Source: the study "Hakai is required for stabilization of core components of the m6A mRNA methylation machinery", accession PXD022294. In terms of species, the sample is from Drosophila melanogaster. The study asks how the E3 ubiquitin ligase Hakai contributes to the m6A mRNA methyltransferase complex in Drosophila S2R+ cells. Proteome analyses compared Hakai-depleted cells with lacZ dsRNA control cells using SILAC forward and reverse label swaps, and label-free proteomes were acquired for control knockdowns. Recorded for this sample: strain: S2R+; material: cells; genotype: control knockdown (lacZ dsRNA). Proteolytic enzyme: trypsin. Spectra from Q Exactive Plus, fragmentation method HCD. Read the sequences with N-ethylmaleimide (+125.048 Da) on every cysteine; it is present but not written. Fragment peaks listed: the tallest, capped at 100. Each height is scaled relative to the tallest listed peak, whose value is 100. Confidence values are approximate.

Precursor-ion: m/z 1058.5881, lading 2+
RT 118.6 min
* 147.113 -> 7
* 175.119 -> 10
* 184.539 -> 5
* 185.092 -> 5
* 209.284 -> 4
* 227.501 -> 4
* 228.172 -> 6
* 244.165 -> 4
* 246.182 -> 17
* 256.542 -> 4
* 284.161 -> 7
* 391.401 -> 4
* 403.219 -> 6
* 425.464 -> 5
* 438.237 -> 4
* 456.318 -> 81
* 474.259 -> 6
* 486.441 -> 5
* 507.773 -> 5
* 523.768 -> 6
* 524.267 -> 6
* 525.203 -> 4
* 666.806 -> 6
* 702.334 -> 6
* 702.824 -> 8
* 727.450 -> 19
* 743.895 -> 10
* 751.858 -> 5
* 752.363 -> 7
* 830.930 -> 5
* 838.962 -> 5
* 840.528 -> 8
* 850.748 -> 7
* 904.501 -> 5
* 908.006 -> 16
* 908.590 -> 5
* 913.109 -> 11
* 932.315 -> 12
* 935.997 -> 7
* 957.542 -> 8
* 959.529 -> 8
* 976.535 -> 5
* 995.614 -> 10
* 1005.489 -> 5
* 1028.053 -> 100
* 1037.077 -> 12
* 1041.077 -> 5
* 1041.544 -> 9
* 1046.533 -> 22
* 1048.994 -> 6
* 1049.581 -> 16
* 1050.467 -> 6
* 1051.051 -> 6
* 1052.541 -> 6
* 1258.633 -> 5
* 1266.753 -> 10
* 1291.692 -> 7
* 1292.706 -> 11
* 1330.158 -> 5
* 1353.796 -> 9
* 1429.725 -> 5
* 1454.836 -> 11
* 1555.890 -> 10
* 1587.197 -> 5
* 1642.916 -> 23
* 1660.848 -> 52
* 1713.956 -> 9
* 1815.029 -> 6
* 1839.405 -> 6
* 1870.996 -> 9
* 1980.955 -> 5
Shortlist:
1) TTVTASTTSGQQLIRDPIVK 0.99
Monoisotopic mass: 2115.1535 Da | Intensity explained: 47% | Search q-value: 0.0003 | Order not shown by the fragments: G10-L13, R15-D16, P17-I18
Fragment matches:
147.113  y1
246.182  y2
456.318  y4
727.450  y6
840.528  y7
1266.753  y11
1353.796  y12
1454.836  y13
1555.890  y14
1642.916  y15
1713.956  y16
908.006  y17++
957.542  y18++
403.219  b4
474.259  b5
1660.848  b16
830.930  b16++
1870.996  b18
935.997  b18++
228.172  y2-H2O
185.092  b2-H2O
284.161  b3-H2O
1258.633  b13-H2O
976.535  b19-H2O++
1049.581  precursor-H2O++